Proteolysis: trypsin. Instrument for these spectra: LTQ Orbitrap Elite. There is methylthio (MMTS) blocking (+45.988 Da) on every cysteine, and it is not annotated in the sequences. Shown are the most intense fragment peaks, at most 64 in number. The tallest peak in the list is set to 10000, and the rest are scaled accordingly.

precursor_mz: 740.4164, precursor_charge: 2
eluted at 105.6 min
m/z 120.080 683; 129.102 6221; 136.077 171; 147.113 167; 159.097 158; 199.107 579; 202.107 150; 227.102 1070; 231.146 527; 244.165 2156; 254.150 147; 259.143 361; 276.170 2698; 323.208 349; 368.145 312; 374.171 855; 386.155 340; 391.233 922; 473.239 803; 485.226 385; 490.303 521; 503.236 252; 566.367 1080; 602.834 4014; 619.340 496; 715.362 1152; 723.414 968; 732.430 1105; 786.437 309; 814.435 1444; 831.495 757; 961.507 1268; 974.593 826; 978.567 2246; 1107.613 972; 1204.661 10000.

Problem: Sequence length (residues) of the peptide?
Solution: A total of 12 residues.

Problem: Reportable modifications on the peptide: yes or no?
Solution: None to report.

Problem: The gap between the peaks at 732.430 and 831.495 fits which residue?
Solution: The residue matching the gap of 99.065 is valine (V), residue mass 99.068.

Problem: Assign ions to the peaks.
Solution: y1 +K = 147.113; y2 +P = 244.165; y3 +F = 391.233; y4 +V = 490.303; y5 +E = 619.340; y6 +L = 732.430; y7 +V = 831.495; y8 +F = 978.567; y9 +E = 1107.613; y10 +P = 1204.661; y10²⁺ = 602.834; b2 +FK = 276.170; y1-H2O = 129.102; b2-NH3 = 259.143; int PE-CO = 199.107; int PE = 227.102; int PEF = 374.171; int PEFV = 473.239; int PEFVLE = 715.362; F immonium = 120.080

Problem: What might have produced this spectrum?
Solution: FKPEFVLEVFPK (confidence 0.99)

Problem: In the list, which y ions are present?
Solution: y1, y2, y3, y4, y5, y6, y7, y8, y9 and y10.